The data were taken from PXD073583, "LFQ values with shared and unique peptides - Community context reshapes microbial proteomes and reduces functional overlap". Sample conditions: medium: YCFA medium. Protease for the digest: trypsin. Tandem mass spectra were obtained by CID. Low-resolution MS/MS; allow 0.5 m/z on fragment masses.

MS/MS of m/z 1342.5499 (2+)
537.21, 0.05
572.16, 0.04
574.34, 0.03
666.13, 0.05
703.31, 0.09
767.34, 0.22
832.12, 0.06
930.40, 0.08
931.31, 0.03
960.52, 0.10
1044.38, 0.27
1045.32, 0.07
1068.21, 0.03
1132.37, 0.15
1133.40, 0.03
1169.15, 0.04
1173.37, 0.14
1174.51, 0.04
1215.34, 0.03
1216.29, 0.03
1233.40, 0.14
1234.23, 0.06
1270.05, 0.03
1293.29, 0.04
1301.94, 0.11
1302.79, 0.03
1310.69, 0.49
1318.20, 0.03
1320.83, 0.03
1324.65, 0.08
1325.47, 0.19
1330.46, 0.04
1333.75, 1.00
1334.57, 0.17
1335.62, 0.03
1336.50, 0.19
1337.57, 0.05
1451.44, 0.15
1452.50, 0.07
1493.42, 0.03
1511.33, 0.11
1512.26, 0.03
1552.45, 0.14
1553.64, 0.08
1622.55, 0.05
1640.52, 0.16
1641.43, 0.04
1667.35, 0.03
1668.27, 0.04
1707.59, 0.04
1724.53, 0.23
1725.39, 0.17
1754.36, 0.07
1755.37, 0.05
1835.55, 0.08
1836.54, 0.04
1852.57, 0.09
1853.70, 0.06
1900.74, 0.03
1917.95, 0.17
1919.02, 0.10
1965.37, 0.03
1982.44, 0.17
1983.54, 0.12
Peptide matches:
  AM[Oxidation]ELLEEQGDTDYENYTENM[Oxidation]EK 99%
Elemental formula: C110H166N26O48S2
Monoisotopic mass: 2683.0789 Da
Precursor mass error: +2.4 ppm
Backbone bonds with an ion: 15 of 21
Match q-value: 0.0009
Protein: DUF3160 domain-containing protein (SAMN02745229_03167, A0A1M6BJ46)
Position in protein: 453-474
Protein's organism: Butyrivibrio fibrisolvens
Precursor neutral mass: 2683.085 Da
Residues whose order the peaks leave open: A1-E3, N19-K22
Assigned peaks: 537.21 -> y4, 574.34 -> b5, 666.13 -> y5, 703.31 -> b6, 767.34 -> y6, 832.12 -> b7, 930.40 -> y7, 931.31 -> y7 iso1, 960.52 -> b8, 1044.38 -> y8, 1045.32 -> y8 iso1, 1132.37 -> b10, 1133.40 -> b10 iso1, 1169.15 -> y19²⁺, 1173.37 -> y9, 1174.51 -> y9 iso1, 1215.34 -> b11-H2O, 1233.40 -> b11, 1234.23 -> b11 iso1, 1330.46 -> b12-H2O, 1333.75 -> parent-H2O²⁺, 1336.50 -> y10, 1337.57 -> y10 iso1, 1451.44 -> y11, 1452.50 -> y11 iso1, 1493.42 -> b13-H2O, 1511.33 -> b13, 1512.26 -> b13 iso1, 1552.45 -> y12, 1553.64 -> y12 iso1, 1622.55 -> b14-H2O, 1640.52 -> b14, 1641.43 -> b14 iso1, 1667.35 -> y13, 1707.59 -> y14-NH3, 1724.53 -> y14, 1725.39 -> y14 iso1, 1835.55 -> y15-NH3, 1836.54 -> y15-NH3 iso1, 1852.57 -> y15, 1853.70 -> y15 iso1, 1900.74 -> b16-NH3